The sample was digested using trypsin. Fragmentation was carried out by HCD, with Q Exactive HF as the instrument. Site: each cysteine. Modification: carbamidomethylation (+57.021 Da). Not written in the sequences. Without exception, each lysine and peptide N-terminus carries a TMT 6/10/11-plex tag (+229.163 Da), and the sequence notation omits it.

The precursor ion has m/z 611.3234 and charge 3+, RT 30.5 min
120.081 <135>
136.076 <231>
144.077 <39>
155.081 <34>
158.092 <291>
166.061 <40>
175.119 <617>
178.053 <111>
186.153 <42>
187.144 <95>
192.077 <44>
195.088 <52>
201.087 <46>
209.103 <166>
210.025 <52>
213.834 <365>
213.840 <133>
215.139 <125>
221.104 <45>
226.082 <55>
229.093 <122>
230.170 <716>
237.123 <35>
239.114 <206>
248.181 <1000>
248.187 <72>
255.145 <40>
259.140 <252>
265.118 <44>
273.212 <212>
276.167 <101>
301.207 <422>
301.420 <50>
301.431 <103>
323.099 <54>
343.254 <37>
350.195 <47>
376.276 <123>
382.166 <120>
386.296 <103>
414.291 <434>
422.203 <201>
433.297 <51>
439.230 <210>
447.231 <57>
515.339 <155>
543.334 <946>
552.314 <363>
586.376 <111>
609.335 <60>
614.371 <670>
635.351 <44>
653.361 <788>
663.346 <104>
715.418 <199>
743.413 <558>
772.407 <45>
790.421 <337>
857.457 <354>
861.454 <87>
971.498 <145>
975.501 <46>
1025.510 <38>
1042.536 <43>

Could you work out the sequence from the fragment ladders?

The precursor ion (m/z 611.3234, charge 3+) has a neutral mass of 1830.948 Da.

Reading from the C-terminal end, the y series starts at water plus a proton (19.018):
y1 175.119: +156.101 = R
y2 276.167: +101.048 = T
y3 439.230: +163.063 = Y
y4 552.314: +113.084 = L/I
y5 653.361: +101.047 = T
y6 790.421: +137.060 = H
y7 861.454: +71.033 = A
y8 975.501: +114.047 = N
Whole peptide (MH+) minus the last y ion: 856.45 = residues not identified by this step

Stepping through the b ions from the N-terminus, beginning from a proton (1.007):
b1 301.207: +300.200 = A with the terminal +229.16
b2 414.291: +113.084 = L/I
b3 543.334: +129.043 = E
b4 614.371: +71.037 = A
b5 743.413: +129.042 = E
b6 857.457: +114.044 = N
b7 971.498: +114.041 = N
b8 1042.536: +71.038 = A

The matched peptide reads ALEAENNAHTIYTR and has a calculated mass of 1830.943 Da. Note that the steps do not separate L from I.

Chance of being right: 99%
Matched peaks: 175.119 is y1, 276.167 is y2, 439.230 is y3, 552.314 is y4, 653.361 is y5, 790.421 is y6, 861.454 is y7, 975.501 is y8, 301.207 is b1, 414.291 is b2, 543.334 is b3, 614.371 is b4, 743.413 is b5, 857.457 is b6, 971.498 is b7, 1042.536 is b8, 158.092 is y1-NH3, 259.140 is y2-NH3, 422.203 is y3-NH3, 635.351 is y5-H2O, 772.407 is y6-H2O, 1025.510 is b8-NH3, 273.212 is a1, 386.296 is a2, 515.339 is a3, 586.376 is a4, 715.418 is a5, 187.144 is TI-CO internal, 201.087 is EA internal, 209.103 is AH internal, 215.139 is TI internal, 221.104 is HT-H2O internal, 229.093 is NN internal, 237.123 is YT-CO internal, 239.114 is HT internal, 265.118 is YT internal, 136.076 is imm. Y, 230.170 is intact tag